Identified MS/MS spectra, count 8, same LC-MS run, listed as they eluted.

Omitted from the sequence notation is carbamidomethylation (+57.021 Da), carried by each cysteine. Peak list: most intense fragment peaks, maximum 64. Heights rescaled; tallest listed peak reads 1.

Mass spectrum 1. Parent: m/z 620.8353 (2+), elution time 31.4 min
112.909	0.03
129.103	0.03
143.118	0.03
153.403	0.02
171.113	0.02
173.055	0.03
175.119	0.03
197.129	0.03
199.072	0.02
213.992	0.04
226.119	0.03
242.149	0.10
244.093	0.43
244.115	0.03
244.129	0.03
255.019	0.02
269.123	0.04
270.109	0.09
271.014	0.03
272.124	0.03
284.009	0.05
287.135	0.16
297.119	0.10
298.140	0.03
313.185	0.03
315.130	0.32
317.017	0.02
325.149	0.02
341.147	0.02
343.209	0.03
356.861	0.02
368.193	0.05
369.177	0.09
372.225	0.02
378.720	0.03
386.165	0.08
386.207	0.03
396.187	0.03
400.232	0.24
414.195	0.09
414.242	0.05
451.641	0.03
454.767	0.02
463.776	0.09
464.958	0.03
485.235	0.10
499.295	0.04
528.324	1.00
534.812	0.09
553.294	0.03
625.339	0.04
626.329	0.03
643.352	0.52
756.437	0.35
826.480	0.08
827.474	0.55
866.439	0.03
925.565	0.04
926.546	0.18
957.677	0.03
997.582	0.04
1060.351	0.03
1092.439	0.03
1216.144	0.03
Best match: GDAAVALN[Deamidated]KGPAR
Confidence: 99%
Mods: deamidation on N8 | Mass error: -0.9 ppm | Backbone bonds with an ion: 10 of 12 | Species: Homo sapiens
Annotation: y1 (175.119), y3 (343.209), y4 (400.232), y5 (528.324), y6 (643.352), y7 (756.437), y7++ (378.720), y8 (827.474), y8++ (414.242), y9 (926.546), y9++ (463.776), y10 (997.582), y10++ (499.295), y11++ (534.812), b2 (173.055), b3 (244.093), b4 (315.130), b5 (414.195), b6 (485.235), y6-NH3 (626.329), b4-H2O (297.119), b5-H2O (396.187), a4 (287.135), internal AV-CO (143.118), internal AV (171.113), internal GPA (226.119), internal AAV (242.149), internal N[Deamidated]K (244.129), internal AAVA (313.185)

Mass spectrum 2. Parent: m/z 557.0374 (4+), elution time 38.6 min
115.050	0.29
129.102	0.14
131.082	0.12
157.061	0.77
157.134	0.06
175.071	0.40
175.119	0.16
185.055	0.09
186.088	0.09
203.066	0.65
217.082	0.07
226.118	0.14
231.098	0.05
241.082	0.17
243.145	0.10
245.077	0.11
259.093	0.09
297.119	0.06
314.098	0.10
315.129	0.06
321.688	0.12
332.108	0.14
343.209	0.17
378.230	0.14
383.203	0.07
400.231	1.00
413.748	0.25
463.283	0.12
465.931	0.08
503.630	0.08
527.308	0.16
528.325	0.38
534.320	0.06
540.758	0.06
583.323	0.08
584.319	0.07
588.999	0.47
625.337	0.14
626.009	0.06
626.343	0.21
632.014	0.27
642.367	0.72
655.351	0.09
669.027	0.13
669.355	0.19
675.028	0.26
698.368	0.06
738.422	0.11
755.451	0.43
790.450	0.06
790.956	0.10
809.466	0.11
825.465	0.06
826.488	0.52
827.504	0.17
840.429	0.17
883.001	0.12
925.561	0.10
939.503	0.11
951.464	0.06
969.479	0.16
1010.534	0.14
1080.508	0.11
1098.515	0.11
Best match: SDEEGQALRGDAAVALNKGPAR
Confidence: 99%
Mods: none | Mass error: +0.4 ppm | Backbone bonds with an ion: 15 of 21 | Species: Homo sapiens
Annotation: y1 (175.119), y3 (343.209), y4 (400.231), y5 (528.325), y6 (642.367), y6++ (321.688), y7 (755.451), y7++ (378.230), y8 (826.488), y8++ (413.748), y9 (925.561), y9++ (463.283), y11++ (534.320), y14+++ (465.931), y15+++ (503.630), y16++ (790.450), y16+++ (527.308), y18++ (883.001), y18+++ (588.999), y19+++ (632.014), y20+++ (675.028), b2 (203.066), b3 (332.108), y4-NH3 (383.203), y6-NH3 (625.337), y7-NH3 (738.422), y8-NH3 (809.466), y12-NH3++ (583.323), b2-H2O (185.055), b3-H2O (314.098), a2 (175.071), internal GQ (186.088), internal DE-CO (217.082), internal GPA (226.118), internal EE-CO (231.098), internal EE-H2O (241.082), internal NK (243.145), internal DE (245.077), internal EE (259.093), internal EGQ-H2O (297.119), internal EGQ (315.129), y16++ 13C (790.956)

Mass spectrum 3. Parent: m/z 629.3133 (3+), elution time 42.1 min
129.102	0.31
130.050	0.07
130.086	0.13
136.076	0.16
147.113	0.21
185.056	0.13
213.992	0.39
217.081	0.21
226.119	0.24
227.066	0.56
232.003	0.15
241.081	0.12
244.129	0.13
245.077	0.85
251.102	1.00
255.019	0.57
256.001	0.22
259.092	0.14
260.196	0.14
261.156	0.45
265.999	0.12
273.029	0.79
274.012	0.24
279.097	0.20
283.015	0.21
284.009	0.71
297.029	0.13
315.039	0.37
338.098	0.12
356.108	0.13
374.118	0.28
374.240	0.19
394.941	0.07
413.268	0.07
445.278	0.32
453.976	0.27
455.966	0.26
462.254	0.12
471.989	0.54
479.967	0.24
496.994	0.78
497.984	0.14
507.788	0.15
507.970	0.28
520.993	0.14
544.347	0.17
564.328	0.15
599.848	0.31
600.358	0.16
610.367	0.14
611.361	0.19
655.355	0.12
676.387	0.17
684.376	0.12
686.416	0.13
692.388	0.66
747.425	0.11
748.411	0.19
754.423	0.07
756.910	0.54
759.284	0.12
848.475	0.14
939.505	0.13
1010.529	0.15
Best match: [Acetyl]-SDEEGQALRGDAAVALNK
Confidence: 99%
Mods: acetylation on the N-terminus | Mass error: +0.2 ppm | Backbone bonds with an ion: 13 of 17 | Species: Homo sapiens
Annotation: y1 (147.113), y2 (261.156), y3 (374.240), y4 (445.278), y5 (544.347), y7 (686.416), y10++ (507.788), y11++ (564.328), y12++ (599.848), y14++ (692.388), y15++ (756.910), b1 (130.050), b2 (245.077), b3 (374.118), b7 (759.284), y1-H2O (129.102), y1-NH3 (130.086), y2-NH3 (244.129), b2-H2O (227.066), b3-H2O (356.108), a2 (217.081)

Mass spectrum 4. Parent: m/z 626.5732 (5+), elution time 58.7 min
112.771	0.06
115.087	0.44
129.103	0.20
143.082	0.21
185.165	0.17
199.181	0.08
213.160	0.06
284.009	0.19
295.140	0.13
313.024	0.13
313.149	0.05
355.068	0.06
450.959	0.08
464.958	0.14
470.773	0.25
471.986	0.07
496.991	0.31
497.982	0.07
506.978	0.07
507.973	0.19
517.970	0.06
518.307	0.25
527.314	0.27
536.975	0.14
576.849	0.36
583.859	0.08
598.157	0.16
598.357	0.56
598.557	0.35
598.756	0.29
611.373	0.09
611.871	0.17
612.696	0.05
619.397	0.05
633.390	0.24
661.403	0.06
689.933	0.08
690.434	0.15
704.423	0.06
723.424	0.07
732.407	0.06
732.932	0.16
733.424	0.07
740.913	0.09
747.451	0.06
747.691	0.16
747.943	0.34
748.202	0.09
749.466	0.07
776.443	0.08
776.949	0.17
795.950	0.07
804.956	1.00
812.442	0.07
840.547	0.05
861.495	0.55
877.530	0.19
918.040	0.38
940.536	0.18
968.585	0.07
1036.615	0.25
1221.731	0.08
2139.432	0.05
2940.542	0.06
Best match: AAPSQPRVFKLVLLGSGSVGKSSLALRYVK
Confidence: 90%
Mods: none | Mass error: +2.0 ppm | Backbone bonds with an ion: 11 of 29 | Species: Homo sapiens
Annotation: y6 (749.466), y9 (1036.615), y11 (1221.731), y11++ (611.373), y14++ (732.932), y15++ (776.443), y15+++ (517.970), y16++ (804.956), y16+++ (536.975), y18++ (918.040), y28^5 (598.157), b2 (143.082), b11++ (598.357), b13++ (704.423), b17++ (861.495), y1-H2O (129.103), y5-NH3 (661.403), y16-H2O++ (795.950), a2 (115.087), internal PSQ-H2O (295.140), internal PSQ (313.149)

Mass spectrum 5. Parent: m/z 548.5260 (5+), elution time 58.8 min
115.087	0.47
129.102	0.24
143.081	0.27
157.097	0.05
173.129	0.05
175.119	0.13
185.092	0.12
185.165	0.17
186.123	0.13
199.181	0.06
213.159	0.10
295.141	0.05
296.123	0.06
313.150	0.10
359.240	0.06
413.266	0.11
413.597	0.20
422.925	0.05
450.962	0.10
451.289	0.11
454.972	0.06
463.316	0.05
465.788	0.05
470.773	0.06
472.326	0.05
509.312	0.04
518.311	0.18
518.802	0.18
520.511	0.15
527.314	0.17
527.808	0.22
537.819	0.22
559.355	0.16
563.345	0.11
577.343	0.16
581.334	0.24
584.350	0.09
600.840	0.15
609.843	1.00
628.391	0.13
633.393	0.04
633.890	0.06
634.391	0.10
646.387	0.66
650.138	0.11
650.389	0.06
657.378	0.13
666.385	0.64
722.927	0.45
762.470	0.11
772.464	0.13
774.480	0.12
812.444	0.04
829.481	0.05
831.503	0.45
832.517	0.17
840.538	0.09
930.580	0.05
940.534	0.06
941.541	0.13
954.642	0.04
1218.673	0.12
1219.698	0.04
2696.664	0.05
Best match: AAPSQPRVFKLVLLGSGSVGKSSLALR
Confidence: 99%
Mods: none | Mass error: -1.1 ppm | Backbone bonds with an ion: 16 of 26 | Species: Homo sapiens
Annotation: y1 (175.119), y3 (359.240), y4 (472.326), y5 (559.355), y6 (646.387), y7 (774.480), y8 (831.503), y9 (930.580), y9++ (465.788), y10++ (509.312), y11++ (537.819), y12++ (581.334), y13 (1218.673), y13++ (609.843), y14++ (666.385), y15++ (722.927), y16++ (772.464), b2 (143.081), y13-H2O++ (600.840), y14-H2O++ (657.378), a2 (115.087), internal VG-CO (129.102), internal VG (157.097), internal PS (185.092), internal LV-CO (185.165), internal GK (186.123), internal LV (213.159), internal PSQ-H2O (295.141), internal PSQ (313.150), internal PRVFK (628.391)

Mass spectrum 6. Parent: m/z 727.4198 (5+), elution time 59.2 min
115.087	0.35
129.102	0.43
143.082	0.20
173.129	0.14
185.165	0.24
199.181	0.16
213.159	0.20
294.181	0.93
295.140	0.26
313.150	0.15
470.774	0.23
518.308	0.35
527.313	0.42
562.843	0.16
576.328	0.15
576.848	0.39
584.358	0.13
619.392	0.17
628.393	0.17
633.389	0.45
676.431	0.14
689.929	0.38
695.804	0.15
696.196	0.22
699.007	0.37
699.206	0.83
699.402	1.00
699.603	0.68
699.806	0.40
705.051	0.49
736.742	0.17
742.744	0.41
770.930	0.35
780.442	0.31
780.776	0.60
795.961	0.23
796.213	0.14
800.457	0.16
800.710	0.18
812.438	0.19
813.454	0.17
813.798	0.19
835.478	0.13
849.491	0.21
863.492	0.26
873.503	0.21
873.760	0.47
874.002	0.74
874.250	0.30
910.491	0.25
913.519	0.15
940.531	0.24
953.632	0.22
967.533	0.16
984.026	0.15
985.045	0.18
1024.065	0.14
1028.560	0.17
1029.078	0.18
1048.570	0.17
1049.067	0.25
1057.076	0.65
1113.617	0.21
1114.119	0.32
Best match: AAPSQPRVFKLVLLGSGSVGKSSLALRYVKNDFK
Confidence: 90%
Mods: none | Mass error: +1.6 ppm | Backbone bonds with an ion: 10 of 33 | Species: Homo sapiens
Annotation: y2 (294.181), y13++ (770.930), y15++ (863.492), y18++ (985.045), y19++ (1028.560), y20++ (1057.076), y20+++ (705.051), y21++ (1113.617), y21+++ (742.744), y22+++ (780.442), y23+++ (813.454), y32^5 (699.007), b2 (143.082), y1-H2O (129.102), y20-NH3++ (1048.570), a2 (115.087), internal PSQ-H2O (295.140), internal PSQ (313.150), internal PRVFK (628.393), y32^5 13C (699.206), y32^5 13C2 (699.402), y32^5 13C3 (699.603), y22+++ 13C (780.776), y20-NH3++ 13C (1049.067), y21++ 13C (1114.119)

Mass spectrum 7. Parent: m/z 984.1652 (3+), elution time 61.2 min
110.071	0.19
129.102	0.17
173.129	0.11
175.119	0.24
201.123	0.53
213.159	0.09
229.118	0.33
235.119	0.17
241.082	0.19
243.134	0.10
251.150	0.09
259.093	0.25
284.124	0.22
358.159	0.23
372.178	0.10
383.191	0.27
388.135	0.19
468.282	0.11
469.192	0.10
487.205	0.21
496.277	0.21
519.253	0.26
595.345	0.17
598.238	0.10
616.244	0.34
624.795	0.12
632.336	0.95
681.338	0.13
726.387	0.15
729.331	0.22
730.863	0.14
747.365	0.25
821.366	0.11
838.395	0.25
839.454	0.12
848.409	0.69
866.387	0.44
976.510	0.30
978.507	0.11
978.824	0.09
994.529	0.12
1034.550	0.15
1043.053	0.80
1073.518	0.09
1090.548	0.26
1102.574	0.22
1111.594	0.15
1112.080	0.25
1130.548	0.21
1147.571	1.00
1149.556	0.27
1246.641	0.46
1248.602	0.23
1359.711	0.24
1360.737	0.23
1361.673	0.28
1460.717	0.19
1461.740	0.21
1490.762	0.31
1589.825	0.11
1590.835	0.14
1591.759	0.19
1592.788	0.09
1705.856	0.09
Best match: DLEEELHPGEVLVMLVGNKTDLSQER
Confidence: 99%
Mods: none | Mass error: -0.5 ppm | Backbone bonds with an ion: 20 of 25 | Species: Homo sapiens
Annotation: y1 (175.119), y4 (519.253), y5 (632.336), y6 (747.365), y7 (848.409), y8 (976.510), y9 (1090.548), y10 (1147.571), y11 (1246.641), y12 (1359.711), y13 (1490.762), y14 (1589.825), y18++ (994.529), y19++ (1043.053), y20++ (1111.594), b2 (229.118), b3 (358.159), b4 (487.205), b5 (616.244), b6 (729.331), b7 (866.387), b11++ (624.795), b12 (1361.673), b12++ (681.338), b13 (1460.717), b13++ (730.863), b14 (1591.759), b20++ (1102.574), y9-NH3 (1073.518), y10-NH3 (1130.548), y19-NH3++ (1034.550), b4-H2O (469.192), b5-H2O (598.238), a2 (201.123), a7 (838.395), precursor-NH3+++ (978.507), internal VL (213.159), internal HP (235.119), internal EE-H2O (241.082), internal LE (243.134), internal LH (251.150), internal EE (259.093), internal PGE (284.124), internal LEE (372.178), internal PGEV (383.191), internal EEE (388.135), internal PGEVL (496.277), internal PGEVLV (595.345), H immonium (110.071), y14 13C (1590.835)

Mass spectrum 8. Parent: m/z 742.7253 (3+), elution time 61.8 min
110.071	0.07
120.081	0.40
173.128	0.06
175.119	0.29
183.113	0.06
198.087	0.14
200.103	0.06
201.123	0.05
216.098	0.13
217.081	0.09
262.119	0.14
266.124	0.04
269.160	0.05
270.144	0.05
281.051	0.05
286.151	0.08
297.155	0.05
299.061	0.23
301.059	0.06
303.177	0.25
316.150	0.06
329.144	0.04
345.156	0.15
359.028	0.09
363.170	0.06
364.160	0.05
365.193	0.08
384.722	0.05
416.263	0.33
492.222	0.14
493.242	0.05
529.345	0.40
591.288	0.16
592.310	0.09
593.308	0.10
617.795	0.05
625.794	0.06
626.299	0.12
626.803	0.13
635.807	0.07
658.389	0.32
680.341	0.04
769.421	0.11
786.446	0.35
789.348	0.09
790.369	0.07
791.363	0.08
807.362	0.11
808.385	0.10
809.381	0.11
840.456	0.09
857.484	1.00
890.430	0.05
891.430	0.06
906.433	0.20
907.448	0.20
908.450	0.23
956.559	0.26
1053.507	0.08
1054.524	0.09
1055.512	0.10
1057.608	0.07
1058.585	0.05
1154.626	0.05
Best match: LNHQ[Deamidated]VSEVFNTVAQELLQR
Confidence: 85%
Not ruled out: LN[Deamidated]HQVSEVFNTVAQELLQR, probability 10%
Mods: deamidation on Q4 | Mass error: +4.5 ppm | Backbone bonds with an ion: 15 of 18 | Species: Homo sapiens
Annotation under the best match: y1 (175.119), y2 (303.177), y3 (416.263), y4 (529.345), y5 (658.389), y6 (786.446), y7 (857.484), y8 (956.559), y9 (1057.608), b3 (365.193), b5 (593.308), b5++ (297.155), b6 (680.341), b7 (809.381), b8 (908.450), b9 (1055.512), b11++ (635.807), y2-NH3 (286.151), y6-NH3 (769.421), y6-H2O++ (384.722), y7-NH3 (840.456), y10-NH3 (1154.626), b7-H2O (791.363), b8-H2O (890.430), b8-NH3 (891.430), b11-H2O++ (626.803), internal TV-CO (173.128), internal TV-H2O (183.113), internal NT-H2O (198.087), internal AQ (200.103), internal TV (201.123), internal NT (216.098), internal SE (217.081), internal FN (262.119), internal Q[Deamidated]VS (316.150), internal AQE (329.144), H immonium (110.071), F immonium (120.081)

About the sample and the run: The sample analysed here came from Homo sapiens. Protease for the digest: trypsin. Frag. method: HCD.